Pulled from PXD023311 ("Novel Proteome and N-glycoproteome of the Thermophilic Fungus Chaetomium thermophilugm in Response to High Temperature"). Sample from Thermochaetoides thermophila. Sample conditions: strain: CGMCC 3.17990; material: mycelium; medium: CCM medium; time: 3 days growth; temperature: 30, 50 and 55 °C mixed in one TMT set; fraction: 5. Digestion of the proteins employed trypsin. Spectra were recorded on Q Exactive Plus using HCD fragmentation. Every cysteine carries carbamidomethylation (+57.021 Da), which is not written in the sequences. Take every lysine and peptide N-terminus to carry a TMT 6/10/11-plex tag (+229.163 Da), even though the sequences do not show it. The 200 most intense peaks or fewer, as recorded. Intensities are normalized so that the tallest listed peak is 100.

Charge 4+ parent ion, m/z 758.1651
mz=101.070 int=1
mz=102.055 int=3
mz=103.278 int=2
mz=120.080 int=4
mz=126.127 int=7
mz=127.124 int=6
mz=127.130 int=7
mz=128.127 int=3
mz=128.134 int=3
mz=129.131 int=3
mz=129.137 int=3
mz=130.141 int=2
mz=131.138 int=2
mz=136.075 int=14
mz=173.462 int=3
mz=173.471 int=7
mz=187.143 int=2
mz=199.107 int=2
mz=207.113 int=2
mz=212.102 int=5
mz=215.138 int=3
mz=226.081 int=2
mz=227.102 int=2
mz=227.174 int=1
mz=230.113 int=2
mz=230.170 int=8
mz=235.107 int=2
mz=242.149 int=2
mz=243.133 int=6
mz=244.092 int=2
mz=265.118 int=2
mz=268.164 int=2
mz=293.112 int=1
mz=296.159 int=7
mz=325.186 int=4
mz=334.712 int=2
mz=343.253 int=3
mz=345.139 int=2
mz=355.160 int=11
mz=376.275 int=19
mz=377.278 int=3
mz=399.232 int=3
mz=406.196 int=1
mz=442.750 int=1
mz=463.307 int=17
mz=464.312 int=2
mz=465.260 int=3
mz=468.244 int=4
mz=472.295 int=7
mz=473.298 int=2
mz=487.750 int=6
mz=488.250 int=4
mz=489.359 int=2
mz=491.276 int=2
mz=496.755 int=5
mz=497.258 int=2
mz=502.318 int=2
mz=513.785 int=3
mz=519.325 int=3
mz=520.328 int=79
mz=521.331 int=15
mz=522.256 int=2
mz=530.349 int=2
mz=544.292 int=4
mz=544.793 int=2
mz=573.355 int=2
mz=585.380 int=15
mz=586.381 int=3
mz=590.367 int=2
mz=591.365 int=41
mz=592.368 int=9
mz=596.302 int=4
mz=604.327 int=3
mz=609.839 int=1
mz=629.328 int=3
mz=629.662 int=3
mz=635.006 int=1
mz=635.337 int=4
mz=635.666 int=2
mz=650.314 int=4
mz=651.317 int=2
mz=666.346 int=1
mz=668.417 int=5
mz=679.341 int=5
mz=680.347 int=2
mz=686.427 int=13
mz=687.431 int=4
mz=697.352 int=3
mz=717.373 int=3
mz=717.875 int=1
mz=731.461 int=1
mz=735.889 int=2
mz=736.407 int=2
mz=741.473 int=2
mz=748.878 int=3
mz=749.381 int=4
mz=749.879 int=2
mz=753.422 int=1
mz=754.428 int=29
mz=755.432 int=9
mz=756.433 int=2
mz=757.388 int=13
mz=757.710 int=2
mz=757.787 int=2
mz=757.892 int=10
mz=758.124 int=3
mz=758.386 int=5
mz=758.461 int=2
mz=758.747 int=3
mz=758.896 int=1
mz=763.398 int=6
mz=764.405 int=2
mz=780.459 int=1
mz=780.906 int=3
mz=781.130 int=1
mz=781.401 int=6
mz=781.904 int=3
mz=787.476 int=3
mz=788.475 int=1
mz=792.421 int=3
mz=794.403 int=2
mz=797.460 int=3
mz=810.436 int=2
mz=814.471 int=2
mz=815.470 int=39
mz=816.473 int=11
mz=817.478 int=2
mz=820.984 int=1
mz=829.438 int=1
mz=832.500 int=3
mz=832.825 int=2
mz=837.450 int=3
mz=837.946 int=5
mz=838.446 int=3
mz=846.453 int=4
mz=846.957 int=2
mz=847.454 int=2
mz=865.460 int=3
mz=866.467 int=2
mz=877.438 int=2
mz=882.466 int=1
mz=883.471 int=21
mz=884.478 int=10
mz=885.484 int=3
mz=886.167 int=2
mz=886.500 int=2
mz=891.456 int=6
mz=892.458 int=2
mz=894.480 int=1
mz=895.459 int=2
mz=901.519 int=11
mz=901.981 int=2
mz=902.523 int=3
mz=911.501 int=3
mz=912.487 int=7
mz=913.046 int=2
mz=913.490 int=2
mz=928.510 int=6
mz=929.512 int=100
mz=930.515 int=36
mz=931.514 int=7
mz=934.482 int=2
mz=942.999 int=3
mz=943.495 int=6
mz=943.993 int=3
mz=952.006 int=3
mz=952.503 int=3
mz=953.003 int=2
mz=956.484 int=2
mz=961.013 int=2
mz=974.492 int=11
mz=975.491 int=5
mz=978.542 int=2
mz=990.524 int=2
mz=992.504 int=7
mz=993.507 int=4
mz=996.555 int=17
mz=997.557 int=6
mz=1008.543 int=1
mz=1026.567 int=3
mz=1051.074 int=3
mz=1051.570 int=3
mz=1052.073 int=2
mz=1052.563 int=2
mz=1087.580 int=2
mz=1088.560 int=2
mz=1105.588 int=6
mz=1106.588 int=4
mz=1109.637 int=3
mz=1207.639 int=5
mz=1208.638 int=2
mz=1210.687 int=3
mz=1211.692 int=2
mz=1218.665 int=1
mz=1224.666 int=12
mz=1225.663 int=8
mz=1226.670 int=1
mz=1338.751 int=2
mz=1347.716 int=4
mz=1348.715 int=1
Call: LEITENPPTPEQLQTILEYAGSK
P(correct): 0.99
Mods: only the fixed ones
Chemical formula: C130[13C]8H223N29[15N]2O44
Precursor error: -2.0 ppm
Intensity explained: 72%
Bond coverage: 18 of 22
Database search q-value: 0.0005
Order taken from the database: P8-T9, P10-L13
Matched peaks: imm(Q) 101.070, imm(E) 102.055, reporter ion 126.127, reporter ion 127.124, reporter ion 127.130, reporter ion 128.127, reporter ion 128.134, reporter ion 129.131, reporter ion 129.137, reporter ion 130.141, reporter ion 131.138, imm(Y) 136.075, int. IT-CO 187.143, int. PT 199.107, int. YA-CO 207.113, int. NP 212.102, int. IT 215.138, int. EN-H2O 226.081, int. PE 227.102, int. IL 227.174, int. QT 230.113, whole tag 230.170, int. YA 235.107, int. QL 242.149, int. EI 243.133, int. EN 244.092, int. EY-CO 265.118, int. EY 293.112, int. PPT 296.159, b1 343.253, int. TEN 345.139, int. PEQ 355.160, y1 376.275, y1 iso1 377.278, int. LEY 406.196, y2 463.307, y2 iso1 464.312, int. PEQL 468.244, b2 472.295, b2 iso1 473.298, y3-H2O 502.318, y3 520.328, y3 iso1 521.331, int. PPTPE 522.256, y4-H2O 573.355, b3 585.380, b3 iso1 586.381, y4 591.365, y4 iso1 592.368, int. PEQLQ 596.302, int. PPTPEQ 650.314, int. PPTPEQ iso1 651.317, int. PTPEQL 666.346, b4-H2O 668.417, b4 686.427, b4 iso1 687.431, int. PEQLQT 697.352, y5 754.428, y5 iso1 755.432, y5 iso2 756.433, a5 787.476, a5 iso1 788.475, b5-H2O 797.460, b5 815.470, b5 iso1 816.473, b5 iso2 817.478, y13-NH3^2+ 846.453, y13-NH3^2+ iso1 846.957, y13-NH3^2+ iso2 847.454, y6-H2O 865.460, y6-H2O iso1 866.467, y6 883.471, y6 iso1 884.478, y6 iso2 885.484, y14-H2O^2+ 894.480, a6 901.519, a6 iso1 902.523, b6-H2O 911.501, b6-NH3 912.487, b6-NH3 iso1 913.490, b6 929.512, b6 iso1 930.515, b6 iso2 931.514, y7-H2O 978.542, y7 996.555, y7 iso1 997.557, b7 1026.567, y17^2+ 1051.074, y17^2+ iso1 1051.570, y17^2+ iso2 1052.073, y8 1109.637, b9-NH3 1207.639, b9-NH3 iso1 1208.638, y9 1210.687, y9 iso1 1211.692, b9 1224.666, b9 iso1 1225.663, b9 iso2 1226.670, y10 1338.751